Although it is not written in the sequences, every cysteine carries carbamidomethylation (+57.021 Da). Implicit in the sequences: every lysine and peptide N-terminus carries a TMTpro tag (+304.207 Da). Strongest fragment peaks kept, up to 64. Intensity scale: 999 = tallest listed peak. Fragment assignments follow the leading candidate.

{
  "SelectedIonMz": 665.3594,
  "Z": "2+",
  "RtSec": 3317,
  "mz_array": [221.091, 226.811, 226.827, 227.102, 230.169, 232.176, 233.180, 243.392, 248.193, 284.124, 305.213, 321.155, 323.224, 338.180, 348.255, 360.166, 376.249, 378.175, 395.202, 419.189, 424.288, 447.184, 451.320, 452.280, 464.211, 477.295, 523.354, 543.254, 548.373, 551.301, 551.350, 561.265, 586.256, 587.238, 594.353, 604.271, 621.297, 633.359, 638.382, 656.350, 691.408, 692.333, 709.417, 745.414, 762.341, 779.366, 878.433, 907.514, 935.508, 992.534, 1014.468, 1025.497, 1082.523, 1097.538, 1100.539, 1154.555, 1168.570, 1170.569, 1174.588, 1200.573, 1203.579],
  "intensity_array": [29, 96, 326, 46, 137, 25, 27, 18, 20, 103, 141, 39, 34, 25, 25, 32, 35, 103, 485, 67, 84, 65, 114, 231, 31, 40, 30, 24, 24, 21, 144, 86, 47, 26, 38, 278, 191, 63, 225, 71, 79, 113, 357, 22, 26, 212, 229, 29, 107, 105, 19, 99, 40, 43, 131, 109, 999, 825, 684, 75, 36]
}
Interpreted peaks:
y3: 395.202
b4: 709.417
y5-NH3: 604.271
b1: 452.280
y8: 878.433
b3: 638.382
y7: 779.366
y5: 621.297
b2: 551.350
intact tag: 305.213
y6: 692.333
b6: 935.508
b7: 992.534
int(PEG): 284.124
y3-NH3: 378.175
a1: 424.288
b4-H2O: 691.408
precursor-H2O++: 656.350
int(PEGY): 447.184
y2-NH3: 321.155
a2: 523.354
a6: 907.514
y7-NH3: 762.341
y2: 338.180
Sequence: FVSAPEGYR (firm, 99%)
Modified residues: only the fixed ones
Chemical formula: C55[13C]7H93N13[15N]2O17
Matched intensity: 43%
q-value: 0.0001
Protein: Lipoprotein (Bd0803, Q6MPP5)
Taxon: Bdellovibrio bacteriovorus

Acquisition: The sample was prepared from Bdellovibrio bacteriovorus HD100. Recorded for this sample: strain: HD100 and K-12 MG1655; material: cell pellet; genotype: wild type; medium: Ca/HEPES buffer. Peptides were produced with trypsin as the protease. Spectrometer: Orbitrap Fusion Lumos.